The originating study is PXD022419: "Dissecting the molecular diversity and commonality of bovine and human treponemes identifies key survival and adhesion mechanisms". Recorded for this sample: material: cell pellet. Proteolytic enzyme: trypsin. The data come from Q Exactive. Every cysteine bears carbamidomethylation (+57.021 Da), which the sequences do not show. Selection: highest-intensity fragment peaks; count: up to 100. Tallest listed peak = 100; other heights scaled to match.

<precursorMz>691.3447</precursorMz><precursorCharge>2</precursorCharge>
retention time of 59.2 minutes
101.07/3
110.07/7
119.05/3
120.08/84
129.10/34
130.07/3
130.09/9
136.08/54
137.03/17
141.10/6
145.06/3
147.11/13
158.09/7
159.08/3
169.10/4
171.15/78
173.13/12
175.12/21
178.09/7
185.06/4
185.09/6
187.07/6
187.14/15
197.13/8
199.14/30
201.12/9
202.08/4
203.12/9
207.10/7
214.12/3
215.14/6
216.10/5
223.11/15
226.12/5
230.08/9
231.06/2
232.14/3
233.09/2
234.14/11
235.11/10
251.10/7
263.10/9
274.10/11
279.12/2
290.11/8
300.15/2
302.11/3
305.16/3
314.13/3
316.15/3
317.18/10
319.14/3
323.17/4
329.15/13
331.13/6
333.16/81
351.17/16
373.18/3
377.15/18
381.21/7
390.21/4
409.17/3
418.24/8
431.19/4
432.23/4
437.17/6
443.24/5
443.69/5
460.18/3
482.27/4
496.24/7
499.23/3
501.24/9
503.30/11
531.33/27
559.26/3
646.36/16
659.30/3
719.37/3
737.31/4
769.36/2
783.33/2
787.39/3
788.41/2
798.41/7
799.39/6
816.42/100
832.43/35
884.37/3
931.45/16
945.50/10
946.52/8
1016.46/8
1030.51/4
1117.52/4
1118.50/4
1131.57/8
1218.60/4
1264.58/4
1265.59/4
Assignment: YSGEIWDISVGR [99%]
Modifications: none
Calculated monoisotopic mass: 1380.6674 Da
Precursor error: +5.4 ppm
Intensity explained: 23%
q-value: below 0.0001
Protein: Uncharacterized protein (HMPREF9195_01903, A0AA87NTN0)
Position in protein: 150-161
Neutral mass: 1380.675 Da
Order taken from the database: G3-E4, S9-V10
Annotated peaks: 175.12 (y1 +R) | 232.14 (y2 +G) | 418.24 (y4 +SV) | 531.33 (y5 +I) | 646.36 (y6 +D) | 832.43 (y7 +W) | 945.50 (y8 +I) | 1131.57 (y10 +GE) | 1218.60 (y11 +S) | 251.10 (b2 +YS) | 437.17 (b4 +GE) | 158.09 (y1-NH3) | 233.09 (b2-H2O) | 290.11 (b3-H2O) | 223.11 (a2) | 409.17 (a4) | 274.10 (internal SGE) | 300.15 (internal GEI) | 316.15 (internal DIS) | 136.08 (immonium Y)
Further peaks fit a co-eluting peptide: VVVNDFMFTGGDKYDFSK (3+, m/z 690.33): 147.11 (y1) | 199.14 (b2) | 234.14 (y2) | 381.21 (y3) | 496.24 (y4) | 659.30 (y5) | 1117.52 (y10)